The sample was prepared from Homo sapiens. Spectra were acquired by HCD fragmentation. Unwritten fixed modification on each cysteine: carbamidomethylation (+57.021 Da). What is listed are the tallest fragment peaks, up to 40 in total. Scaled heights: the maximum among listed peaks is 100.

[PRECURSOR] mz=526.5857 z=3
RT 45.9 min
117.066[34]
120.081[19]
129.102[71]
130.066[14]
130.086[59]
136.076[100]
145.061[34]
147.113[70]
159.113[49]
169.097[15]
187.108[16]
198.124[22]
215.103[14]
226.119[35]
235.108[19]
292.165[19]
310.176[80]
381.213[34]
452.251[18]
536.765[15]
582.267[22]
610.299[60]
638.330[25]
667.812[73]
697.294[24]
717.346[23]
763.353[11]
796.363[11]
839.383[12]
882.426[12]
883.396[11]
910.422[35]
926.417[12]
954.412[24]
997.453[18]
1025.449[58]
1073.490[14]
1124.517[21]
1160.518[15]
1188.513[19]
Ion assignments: imm(Y) at 136.076, y2 at 310.176, y10 2+ at 667.812, y1-H2O at 129.102, y1 at 147.113, y9 2+ at 610.299, y1-NH3 at 130.086, int SV-CO at 159.113, b3-H2O at 226.119, a2 at 117.066, b2 at 145.061, y3 at 381.213, y5 at 638.330, y11 2+ at 717.346, int DFYR at 582.267, int AY at 235.108, imm(F) at 120.081, y2-H2O at 292.165, y4 at 452.251, int SV at 187.108, y8 2+ at 536.765, int SV-H2O at 169.097, int VD at 215.103
Assignment: GSVDFYRDWAAYK
ID confidence: very high
Next best: nothing close
PTMs: none; Formula: C74H100N18O21; Mass error: +2.7 ppm; Bonds covered: 9 of 12; From protein: Ficolin-1 (FCN1, O00602); Measured neutral mass: 1576.735 Da